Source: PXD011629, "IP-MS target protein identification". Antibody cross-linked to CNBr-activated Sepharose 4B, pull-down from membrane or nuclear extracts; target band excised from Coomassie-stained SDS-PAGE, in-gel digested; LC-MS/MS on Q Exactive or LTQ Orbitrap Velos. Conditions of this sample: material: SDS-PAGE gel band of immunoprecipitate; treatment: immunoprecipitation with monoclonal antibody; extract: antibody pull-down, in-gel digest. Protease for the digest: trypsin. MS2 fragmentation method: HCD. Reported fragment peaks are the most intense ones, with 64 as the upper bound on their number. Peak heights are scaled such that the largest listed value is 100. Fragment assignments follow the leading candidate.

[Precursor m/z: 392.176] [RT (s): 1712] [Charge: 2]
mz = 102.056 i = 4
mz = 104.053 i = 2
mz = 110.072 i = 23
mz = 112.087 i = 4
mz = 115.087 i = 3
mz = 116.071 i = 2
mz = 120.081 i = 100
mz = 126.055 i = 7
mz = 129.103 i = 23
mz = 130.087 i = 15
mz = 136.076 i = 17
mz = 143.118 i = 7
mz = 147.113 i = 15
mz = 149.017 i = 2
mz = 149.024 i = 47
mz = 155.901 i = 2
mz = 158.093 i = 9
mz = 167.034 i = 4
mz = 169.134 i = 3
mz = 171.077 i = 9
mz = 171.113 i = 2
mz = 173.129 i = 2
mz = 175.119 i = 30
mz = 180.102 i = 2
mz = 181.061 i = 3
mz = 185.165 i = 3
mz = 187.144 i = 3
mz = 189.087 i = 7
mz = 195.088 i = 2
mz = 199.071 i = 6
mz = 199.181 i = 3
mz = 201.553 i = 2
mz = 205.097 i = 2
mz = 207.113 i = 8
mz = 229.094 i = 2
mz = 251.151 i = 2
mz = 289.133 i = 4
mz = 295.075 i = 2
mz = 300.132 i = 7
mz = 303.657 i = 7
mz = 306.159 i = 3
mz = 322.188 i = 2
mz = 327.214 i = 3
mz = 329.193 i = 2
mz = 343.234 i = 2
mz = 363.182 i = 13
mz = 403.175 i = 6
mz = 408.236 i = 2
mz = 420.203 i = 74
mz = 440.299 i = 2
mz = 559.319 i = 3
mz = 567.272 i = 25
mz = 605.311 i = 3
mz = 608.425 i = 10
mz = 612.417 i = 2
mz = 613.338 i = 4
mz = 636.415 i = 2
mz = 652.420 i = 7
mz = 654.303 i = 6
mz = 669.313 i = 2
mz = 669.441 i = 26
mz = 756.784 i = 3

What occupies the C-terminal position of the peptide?
Arginine, symbol R.

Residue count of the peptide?
7 residues long.

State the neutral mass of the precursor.
782.337 Da, obtained as 2 × (m/z − 1.00728).

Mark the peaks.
{"y1 +R": 175.119, "y2 +M": 306.159, "y3 +G": 363.182, "y4 +G": 420.203, "y5 +F": 567.272, "y6 +S": 654.303, "y1-NH3": 158.093, "y2-NH3": 289.133, "y4-NH3": 403.175, "b2-H2O": 199.071, "a1": 102.056, "a2": 189.087, "int. FG": 205.097, "Imm-M": 104.053, "Imm-R-NH3": 112.087, "Imm-F": 120.081}

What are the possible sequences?
ESFGGMR
Conf.: 0.99

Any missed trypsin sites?
Zero.

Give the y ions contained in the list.
y1, y2, y3, y4, y5 and y6.

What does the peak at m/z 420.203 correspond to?
The ion at m/z 420.203 is y4, corresponding to the last 4 residues (GGMR), charge 1+.

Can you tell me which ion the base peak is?
m/z 120.081: Imm-F, the immonium ion of phenylalanine.